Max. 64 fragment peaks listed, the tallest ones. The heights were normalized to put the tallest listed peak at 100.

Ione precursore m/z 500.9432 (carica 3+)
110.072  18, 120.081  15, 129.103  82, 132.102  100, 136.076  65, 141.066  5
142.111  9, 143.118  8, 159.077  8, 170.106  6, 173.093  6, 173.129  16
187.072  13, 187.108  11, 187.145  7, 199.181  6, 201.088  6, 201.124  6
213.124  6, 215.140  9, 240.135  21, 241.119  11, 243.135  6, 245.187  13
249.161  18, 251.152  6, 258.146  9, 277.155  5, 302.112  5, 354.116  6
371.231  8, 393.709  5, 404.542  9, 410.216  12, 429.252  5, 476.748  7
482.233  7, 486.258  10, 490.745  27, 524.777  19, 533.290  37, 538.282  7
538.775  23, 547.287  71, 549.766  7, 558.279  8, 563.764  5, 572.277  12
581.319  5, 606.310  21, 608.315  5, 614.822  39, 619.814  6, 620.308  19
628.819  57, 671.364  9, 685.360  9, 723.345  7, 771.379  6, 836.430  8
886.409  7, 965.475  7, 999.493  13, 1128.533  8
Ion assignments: 132.102: y1 +L | 245.187: y2 +I | 258.146: b2 +KE | 371.231: b3 +I | 486.258: b4 +D | 490.745: b8++ | 547.287: b9++ +L | 628.819: b10++ +Y | 685.360: b11++ +I | 240.135: b2-H2O | 241.119: b2-NH3 | 482.233: b8-NH3++ | 538.282: b9-H2O++ | 538.775: b9-NH3++ | 619.814: b10-H2O++ | 620.308: b10-NH3++ | 215.140: int EI-CO | 243.135: int EI | 249.161: int LY-CO | 251.152: int HL | 277.155: int LY | 110.072: H immonium | 136.076: Y immonium
Proposed peptide: KEIDKNDHLYIL (secure)
Mass error: +6.2 ppm | Matched intensity: 52% | Bond coverage: 7 of 11 | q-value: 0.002 | Source protein: Melanoma-associated antigen D2 (MAGED2, Q9UNF1) | Residues: 337-348 | Stretches of unproven order: K1-E2, K5-H8

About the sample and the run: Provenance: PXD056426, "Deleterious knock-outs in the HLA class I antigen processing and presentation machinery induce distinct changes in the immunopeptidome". Organism(s): Homo sapiens. Sample conditions: strain: HAP1; material: cultured cells; extract: HLA class I immunopeptides (W6/32 immunoprecipitation). A protease was not used on the sample before the peptides were measured. MS2 spectra: HCD, acquired on Q Exactive HF.